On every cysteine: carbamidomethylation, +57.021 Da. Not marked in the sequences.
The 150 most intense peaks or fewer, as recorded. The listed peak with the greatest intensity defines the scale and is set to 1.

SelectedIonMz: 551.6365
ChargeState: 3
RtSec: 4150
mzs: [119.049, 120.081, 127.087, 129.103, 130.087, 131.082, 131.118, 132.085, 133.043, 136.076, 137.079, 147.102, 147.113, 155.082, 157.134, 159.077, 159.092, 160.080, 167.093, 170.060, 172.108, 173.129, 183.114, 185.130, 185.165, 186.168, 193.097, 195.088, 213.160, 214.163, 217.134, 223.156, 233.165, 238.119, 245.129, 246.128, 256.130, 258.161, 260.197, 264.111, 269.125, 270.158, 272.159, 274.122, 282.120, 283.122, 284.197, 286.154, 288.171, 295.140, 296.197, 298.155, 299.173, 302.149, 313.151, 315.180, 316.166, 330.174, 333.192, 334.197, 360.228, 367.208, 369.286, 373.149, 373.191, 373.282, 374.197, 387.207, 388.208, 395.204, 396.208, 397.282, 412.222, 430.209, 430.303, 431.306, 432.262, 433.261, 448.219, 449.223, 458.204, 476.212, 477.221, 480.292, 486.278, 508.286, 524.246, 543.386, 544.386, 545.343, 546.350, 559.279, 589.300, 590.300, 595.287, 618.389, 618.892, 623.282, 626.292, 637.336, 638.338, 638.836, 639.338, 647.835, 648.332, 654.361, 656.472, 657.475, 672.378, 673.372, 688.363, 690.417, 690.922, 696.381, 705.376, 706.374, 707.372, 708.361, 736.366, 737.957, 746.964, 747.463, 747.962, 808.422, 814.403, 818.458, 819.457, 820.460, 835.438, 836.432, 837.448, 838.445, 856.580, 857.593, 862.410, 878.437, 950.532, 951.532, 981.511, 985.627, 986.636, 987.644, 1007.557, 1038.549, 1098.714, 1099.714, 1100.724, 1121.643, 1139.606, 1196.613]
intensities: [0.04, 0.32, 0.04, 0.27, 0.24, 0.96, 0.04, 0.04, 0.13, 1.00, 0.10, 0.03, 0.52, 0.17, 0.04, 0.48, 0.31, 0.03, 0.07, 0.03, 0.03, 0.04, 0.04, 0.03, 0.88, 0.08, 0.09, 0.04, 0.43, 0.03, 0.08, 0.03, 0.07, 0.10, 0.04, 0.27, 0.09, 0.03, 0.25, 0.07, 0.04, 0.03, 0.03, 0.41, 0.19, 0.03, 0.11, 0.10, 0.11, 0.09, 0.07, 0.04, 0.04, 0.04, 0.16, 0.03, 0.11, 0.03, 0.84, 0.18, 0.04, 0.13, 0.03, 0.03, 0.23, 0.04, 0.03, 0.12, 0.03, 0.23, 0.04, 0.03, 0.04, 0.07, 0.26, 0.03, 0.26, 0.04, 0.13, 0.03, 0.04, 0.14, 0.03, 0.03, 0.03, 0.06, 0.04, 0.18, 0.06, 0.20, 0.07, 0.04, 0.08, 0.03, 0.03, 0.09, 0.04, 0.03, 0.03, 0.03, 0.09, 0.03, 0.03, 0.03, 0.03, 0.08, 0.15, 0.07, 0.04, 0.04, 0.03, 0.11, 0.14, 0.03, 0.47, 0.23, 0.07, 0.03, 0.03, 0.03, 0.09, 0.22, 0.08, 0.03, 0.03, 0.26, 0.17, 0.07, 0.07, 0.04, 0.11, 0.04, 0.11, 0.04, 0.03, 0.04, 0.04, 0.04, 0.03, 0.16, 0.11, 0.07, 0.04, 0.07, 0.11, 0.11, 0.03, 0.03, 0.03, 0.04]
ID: VIFPGTGYLCLVWK [near certain, 99%]
Molecular formula: C81H121N17O18S | Calculated mass: 1651.8796 Da | Cleavages seen: 12 of 13 | Protein's organism: Mus musculus | Residues whose order the peaks leave open: V1-I2
Peak annotations: 136.076 is Y immonium | 131.082 is internal-GT-CO | 185.165 is a2 | 333.192 is y2 | 147.113 is y1 | 159.077 is internal-GT | 705.376 is y5 | 213.160 is b2 | 274.122 is internal-LC | 120.081 is F immonium | 159.092 is W immonium | 246.128 is internal-LC-CO | 129.103 is y1-H2O | 432.262 is y3 | 818.458 is y6 | 130.087 is y1-NH3 | 706.374 is y5 isotope | 373.191 is internal-CLV | 545.343 is y4 | 334.197 is y2 isotope | 819.457 is y6 isotope | 155.082 is internal-PG | 313.151 is internal-PGTG | 476.212 is internal-PGTGY | 133.043 is C(cam) immonium | 387.207 is internal-LCL | 316.166 is y2-NH3 | 286.154 is internal-VW | 238.119 is internal-PGT-H2O | 137.079 is Y immonium isotope | 256.130 is internal-PGT | 638.338 is y11-H2O++ | 186.168 is a2 isotope | 589.300 is internal-PGTGYL | 654.361 is b7-H2O | 217.134 is internal-FP-CO | 707.372 is y5 2nd isotope | 820.460 is y6 2nd isotope | 546.350 is y4 isotope | 1038.549 is y8 | 835.438 is b8 | 127.087 is internal-PG-CO | 1196.613 is y10 | 360.228 is b3 | 672.378 is b7 | 245.129 is internal-FP | 433.261 is y3 isotope | 302.149 is internal-FPG | 132.085 is internal-GT-CO isotope | 590.300 is internal-PGTGYL isotope | 214.163 is b2 isotope | 160.080 is internal-GT isotope | 258.161 is internal-VW-CO | 1139.606 is y9 | 388.208 is internal-LCL isotope | 638.836 is y11-H2O++ isotope | 374.197 is internal-CLV isotope | 486.278 is internal-LCLV | 315.180 is y2-H2O | 639.338 is y11-H2O++ 2nd isotope

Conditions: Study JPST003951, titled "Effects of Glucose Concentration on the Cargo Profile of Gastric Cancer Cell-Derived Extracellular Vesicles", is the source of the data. Species sampled: Mus musculus. The study asks how glucose availability shapes the cargo of extracellular vesicles released by gastric cancer cells. GAN-KP mouse gastric cancer cells were cultured in normal glucose, high glucose or long-term high glucose (a model of chronic diabetes), and EVs from the conditioned media were profiled by proteomics and transcriptomics. Recorded for this sample: strain: GAN-KP gastric cancer cells; material: extracellular vesicles from conditioned medium. The digestion used trypsin. What were the spectra measured on? Q Exactive.